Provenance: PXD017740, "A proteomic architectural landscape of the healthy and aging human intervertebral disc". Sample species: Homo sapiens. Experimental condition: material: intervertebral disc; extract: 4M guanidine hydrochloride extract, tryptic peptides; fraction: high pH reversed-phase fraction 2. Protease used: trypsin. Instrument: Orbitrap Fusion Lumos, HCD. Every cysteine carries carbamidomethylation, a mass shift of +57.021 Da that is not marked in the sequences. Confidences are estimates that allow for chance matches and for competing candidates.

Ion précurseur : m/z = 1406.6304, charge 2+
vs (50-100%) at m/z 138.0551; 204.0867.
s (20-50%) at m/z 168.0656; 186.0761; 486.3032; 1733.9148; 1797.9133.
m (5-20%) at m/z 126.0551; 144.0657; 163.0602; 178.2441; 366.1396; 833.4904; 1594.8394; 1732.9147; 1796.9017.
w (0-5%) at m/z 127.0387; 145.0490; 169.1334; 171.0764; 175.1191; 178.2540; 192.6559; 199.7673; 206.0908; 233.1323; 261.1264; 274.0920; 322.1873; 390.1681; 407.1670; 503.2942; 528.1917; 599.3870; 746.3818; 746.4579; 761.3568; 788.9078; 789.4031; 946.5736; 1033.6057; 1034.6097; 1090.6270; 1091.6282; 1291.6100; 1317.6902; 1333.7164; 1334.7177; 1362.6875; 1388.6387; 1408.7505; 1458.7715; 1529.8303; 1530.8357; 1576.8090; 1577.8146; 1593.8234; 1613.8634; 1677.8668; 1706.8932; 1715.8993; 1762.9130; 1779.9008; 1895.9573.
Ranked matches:
  M[+15.9949]IEN[+1216.4229]GSLSFLPTLR with an M+2 precursor 0.90
Mods: oxidation on M1 and an N-glycan of composition HexNAc2Hex5 on N4 | Molecular formula: C116H192N20O57S | Monoisotopic mass: 2809.2461 Da | Share of listed intensity explained: 73% | Source protein: Biglycan (BGN, P21810)
Ions assigned: 204.09 [HexNAc] | 138.06 [HexNAc fragment] | 168.07 [HexNAc-2H2O] | 1797.91 [Y1 M+1] | 186.08 [HexNAc-H2O] | 486.30 [y4] | 366.14 [HexHexNAc] | 1796.90 [Y1] | 144.07 [HexNAc fragment] | 833.49 [y7] | 1594.84 [Y0 M+1] | 175.12 [y1] | 233.13 [a2] | 599.39 [y5] | 1593.82 [Y0] | 946.57 [y8] | 528.19 [Hex2HexNAc] | 746.46 [y6] | 1091.63 [y10 M+1] | 261.13 [b2] | 390.17 [b3] | 1090.63 [y10] | 1034.61 [y9 M+1] | 1334.72 [y12 M+1] | 761.36 [b7] | 1033.61 [y9] | 1333.72 [y12]